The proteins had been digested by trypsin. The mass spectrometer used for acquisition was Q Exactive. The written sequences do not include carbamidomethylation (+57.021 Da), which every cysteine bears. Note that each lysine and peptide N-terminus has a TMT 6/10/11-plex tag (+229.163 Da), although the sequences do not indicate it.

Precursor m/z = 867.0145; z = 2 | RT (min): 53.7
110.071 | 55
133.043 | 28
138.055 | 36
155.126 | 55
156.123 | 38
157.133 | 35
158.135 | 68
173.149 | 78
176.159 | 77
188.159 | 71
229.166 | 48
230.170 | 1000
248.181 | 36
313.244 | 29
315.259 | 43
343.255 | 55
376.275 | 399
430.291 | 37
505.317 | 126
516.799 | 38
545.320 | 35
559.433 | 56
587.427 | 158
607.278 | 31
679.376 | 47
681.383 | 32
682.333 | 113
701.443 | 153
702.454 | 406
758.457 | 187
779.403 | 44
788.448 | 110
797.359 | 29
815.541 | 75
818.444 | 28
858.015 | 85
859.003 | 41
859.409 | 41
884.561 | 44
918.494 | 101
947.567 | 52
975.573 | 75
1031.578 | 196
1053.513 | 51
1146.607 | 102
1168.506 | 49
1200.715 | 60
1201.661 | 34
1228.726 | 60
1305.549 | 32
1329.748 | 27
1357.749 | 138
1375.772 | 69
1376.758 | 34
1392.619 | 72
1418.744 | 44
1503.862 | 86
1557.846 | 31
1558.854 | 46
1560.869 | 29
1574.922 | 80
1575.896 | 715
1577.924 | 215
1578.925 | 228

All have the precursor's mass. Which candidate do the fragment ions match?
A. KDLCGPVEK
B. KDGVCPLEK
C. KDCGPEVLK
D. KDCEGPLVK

A, peptide KDLCGPVEK. Count the b and y ions that match: 15 for A, 9 for B, 7 for C and 7 for D.

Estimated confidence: 99%
Assigned peaks: imm(C(cam)) = 133.043 | cleaved tag = 230.170 | y1 = 376.275 | y2 = 505.317 | b5++ = 516.799 | a1 = 559.433 | b1 = 587.427 | b8++ = 679.376 | y4 = 701.443 | b2 = 702.454 | y5 = 758.457 | b3 = 815.541 | parent-H2O++ = 858.015 | y6 = 918.494 | b4 = 975.573 | y7 = 1031.578 | y8 = 1146.607 | a7 = 1200.715 | b7 = 1228.726 | b8 = 1357.749
Likely interfering peptide: ISHNQEDCISFR, charge 2, m/z 867.93; its peaks: y5 = 682.333 | y6 = 797.359 | b7 = 1053.513 | y9 = 1168.506